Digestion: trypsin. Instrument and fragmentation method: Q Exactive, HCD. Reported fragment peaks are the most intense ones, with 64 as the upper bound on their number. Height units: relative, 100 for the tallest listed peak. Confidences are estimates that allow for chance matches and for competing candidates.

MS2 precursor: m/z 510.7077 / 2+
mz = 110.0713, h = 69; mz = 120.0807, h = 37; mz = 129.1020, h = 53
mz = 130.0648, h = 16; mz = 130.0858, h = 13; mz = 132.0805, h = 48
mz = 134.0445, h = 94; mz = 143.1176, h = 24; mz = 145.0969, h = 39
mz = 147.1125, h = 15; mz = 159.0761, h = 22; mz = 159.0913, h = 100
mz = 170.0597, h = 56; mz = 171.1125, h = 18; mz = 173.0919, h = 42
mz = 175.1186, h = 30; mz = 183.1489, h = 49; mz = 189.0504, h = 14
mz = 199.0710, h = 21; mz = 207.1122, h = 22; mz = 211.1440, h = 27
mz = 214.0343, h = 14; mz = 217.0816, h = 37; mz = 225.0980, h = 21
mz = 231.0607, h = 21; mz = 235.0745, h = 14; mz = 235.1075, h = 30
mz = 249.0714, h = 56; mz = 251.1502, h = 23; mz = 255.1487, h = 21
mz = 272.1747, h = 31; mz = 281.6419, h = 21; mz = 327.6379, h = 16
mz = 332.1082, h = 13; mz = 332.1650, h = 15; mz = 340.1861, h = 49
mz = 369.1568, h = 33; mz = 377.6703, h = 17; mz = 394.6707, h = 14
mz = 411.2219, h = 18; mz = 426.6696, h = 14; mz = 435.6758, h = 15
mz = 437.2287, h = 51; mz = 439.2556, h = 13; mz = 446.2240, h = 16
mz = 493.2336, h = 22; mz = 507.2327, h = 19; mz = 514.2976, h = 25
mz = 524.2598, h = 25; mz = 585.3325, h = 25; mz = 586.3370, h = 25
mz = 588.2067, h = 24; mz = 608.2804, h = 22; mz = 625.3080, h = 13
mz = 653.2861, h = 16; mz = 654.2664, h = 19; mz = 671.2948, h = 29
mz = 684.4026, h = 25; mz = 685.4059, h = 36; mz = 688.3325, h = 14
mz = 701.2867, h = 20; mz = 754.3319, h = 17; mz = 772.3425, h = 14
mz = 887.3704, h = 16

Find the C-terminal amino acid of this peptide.
Aspartate (D)

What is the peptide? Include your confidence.
WLHSM(+15.99)TDD 99%

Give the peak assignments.
134.0445 y1
249.0714 y2
437.2287 b3
524.2598 b4
671.2948 b5
772.3425 b6
887.3704 b7
231.0607 y2-H2O
332.1082 y3-H2O
653.2861 b5-H2O
754.3319 b6-H2O
377.6703 b6-H2O^2
272.1747 a2
110.0713 Imm-H
159.0913 Imm-W

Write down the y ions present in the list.
y1 and y2.

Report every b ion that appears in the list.
b3, b4, b5, b6 and b7.